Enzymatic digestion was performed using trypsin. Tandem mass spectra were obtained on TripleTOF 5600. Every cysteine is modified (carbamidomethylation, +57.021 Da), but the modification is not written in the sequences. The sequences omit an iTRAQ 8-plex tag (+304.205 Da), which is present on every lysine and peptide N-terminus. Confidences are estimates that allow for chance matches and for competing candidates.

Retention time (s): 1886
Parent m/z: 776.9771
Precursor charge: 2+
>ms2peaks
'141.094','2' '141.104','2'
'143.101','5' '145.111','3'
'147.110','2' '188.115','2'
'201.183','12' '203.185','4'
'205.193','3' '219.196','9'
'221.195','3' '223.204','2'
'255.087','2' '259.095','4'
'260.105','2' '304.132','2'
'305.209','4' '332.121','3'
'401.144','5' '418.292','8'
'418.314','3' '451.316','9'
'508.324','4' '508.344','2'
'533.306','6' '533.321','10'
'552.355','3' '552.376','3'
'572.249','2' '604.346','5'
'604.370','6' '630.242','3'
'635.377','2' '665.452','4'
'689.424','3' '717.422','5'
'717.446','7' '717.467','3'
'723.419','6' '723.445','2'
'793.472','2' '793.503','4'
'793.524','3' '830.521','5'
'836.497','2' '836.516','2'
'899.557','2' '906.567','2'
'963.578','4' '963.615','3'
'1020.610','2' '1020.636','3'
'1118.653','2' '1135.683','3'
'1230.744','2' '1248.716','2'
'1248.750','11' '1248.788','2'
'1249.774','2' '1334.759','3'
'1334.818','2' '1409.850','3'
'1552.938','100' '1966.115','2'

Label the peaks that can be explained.
451.316 y1
508.344 y2
723.419 y4
836.516 y5
1020.636 y7
1135.683 y8
418.292 b1
533.321 b2
604.370 b3
717.446 b4
830.521 b5
1118.653 y8-NH3
899.557 b6-H2O

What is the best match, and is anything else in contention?
LDALLSQGK - very strong